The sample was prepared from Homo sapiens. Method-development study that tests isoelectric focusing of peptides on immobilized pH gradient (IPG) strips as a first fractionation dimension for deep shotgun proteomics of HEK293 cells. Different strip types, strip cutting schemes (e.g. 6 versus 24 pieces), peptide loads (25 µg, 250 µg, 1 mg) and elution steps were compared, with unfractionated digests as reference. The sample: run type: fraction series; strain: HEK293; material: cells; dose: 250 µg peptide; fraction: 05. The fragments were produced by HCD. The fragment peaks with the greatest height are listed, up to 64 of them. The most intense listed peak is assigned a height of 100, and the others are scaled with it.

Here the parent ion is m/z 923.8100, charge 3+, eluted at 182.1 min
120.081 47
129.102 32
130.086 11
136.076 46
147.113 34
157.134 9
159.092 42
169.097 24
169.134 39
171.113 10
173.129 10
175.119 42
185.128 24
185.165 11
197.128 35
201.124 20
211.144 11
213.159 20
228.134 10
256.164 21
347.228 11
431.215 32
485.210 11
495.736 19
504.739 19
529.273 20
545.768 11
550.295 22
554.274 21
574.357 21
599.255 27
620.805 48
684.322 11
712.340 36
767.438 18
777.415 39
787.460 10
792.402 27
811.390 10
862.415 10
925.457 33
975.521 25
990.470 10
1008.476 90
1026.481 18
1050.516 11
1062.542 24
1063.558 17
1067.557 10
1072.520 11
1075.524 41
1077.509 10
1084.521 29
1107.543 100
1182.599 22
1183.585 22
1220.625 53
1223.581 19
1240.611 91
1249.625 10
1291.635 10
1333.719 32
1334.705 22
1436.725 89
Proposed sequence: HIADLAGNSEVILPVPAFNVINGGSHAG [90%]
Mods: none
Molecular formula: C123H193N35O38
Theoretical neutral mass: 2768.4246 Da
Precursor mass error: -5.9 ppm
Matched intensity: 62%
From protein: Alpha-enolase (ENO1, P06733)
Location: 133-160
Taxon: Homo sapiens
Residues whose order the peaks leave open: H1-L5, A6-N8, S9-E10, P14-V15, P16-A17, G23-G28
Interpreted peaks:
b11: 1107.543
y13: 1240.611
b10: 1008.476
y15: 1436.725
b12: 1220.625
y13++: 620.805
immonium F: 120.081
int. PV-CO: 169.134
y8: 712.340
int. PV: 197.128
y10: 925.457
b9-H2O++: 431.215
b13: 1333.719
y7: 599.255
b8: 792.402
int. IA: 185.128
int. PA: 169.097
b5: 550.295
b11++: 554.274
int. PAFNV: 529.273
int. VI: 213.159
b10-H2O++: 495.736
b10++: 504.739
y13-NH3: 1223.581
int. LP: 211.144
int. VI-CO: 185.165
y11: 1072.520
y6: 485.210
b11-NH3++: 545.768
b10-H2O: 990.470
int. IN: 228.134
y9: 811.390
b9-NH3: 862.415
int. IA-CO: 157.134